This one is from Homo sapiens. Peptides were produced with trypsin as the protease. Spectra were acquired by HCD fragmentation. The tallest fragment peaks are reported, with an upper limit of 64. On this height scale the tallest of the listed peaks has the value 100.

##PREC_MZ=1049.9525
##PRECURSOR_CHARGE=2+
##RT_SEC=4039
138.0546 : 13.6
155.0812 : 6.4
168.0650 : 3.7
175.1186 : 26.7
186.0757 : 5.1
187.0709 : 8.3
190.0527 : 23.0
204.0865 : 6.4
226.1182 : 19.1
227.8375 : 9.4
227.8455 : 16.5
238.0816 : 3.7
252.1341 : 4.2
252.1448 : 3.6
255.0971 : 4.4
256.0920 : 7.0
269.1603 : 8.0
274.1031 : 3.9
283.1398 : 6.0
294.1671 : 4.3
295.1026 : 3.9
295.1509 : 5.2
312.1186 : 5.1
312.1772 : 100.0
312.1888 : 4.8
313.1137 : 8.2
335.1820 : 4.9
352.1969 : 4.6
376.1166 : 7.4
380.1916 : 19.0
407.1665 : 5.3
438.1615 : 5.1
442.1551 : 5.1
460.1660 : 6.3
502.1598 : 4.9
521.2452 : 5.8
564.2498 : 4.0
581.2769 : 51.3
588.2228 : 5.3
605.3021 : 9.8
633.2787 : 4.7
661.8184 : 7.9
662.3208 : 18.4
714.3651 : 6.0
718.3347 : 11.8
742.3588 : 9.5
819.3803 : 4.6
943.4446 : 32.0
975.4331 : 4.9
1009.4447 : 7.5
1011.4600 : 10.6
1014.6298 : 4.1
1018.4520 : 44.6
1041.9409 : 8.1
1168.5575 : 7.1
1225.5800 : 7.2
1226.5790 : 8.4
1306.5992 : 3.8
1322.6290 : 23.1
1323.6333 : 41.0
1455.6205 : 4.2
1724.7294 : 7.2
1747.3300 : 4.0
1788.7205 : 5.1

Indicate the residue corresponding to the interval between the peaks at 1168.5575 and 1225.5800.
Taking the difference yields 57.0225, in agreement with glycine (G), residue mass 57.0215.

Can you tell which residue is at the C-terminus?
R, arginine.

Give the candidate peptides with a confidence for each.
#1 [+42.0106]-M[+15.9949]EGSGEQPGPQPQHPGDHR (99%)

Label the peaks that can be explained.
312.1772  y2+
581.2769  y5+
943.4446  y8+
175.1186  y1+
1322.6290  y12+
190.0527  b1+
226.1182  int(QP)
380.1916  int(QPGP)
718.3347  y6+
605.3021  int(PGPQPQ)
1226.5790  y11+ isotope
187.0709  int(EG)
661.8184  y12++
376.1166  b3+
1225.5800  y11+
1168.5575  y10+
256.0920  int(EGS-H2O)
155.0812  int(PG)
283.1398  int(QPG)
407.1665  int(HPGD)
295.1509  y2-NH3+
312.1186  b3-CH4SO+
502.1598  b5-H2O+
255.0971  b2-CH4SO+
294.1671  y2-H2O+
252.1341  int(PGP)
564.2498  y5-NH3+
274.1031  int(EGS)

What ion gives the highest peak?
That's y2+ at m/z 312.1772, in other words the last 2 residues (HR), charge 1+.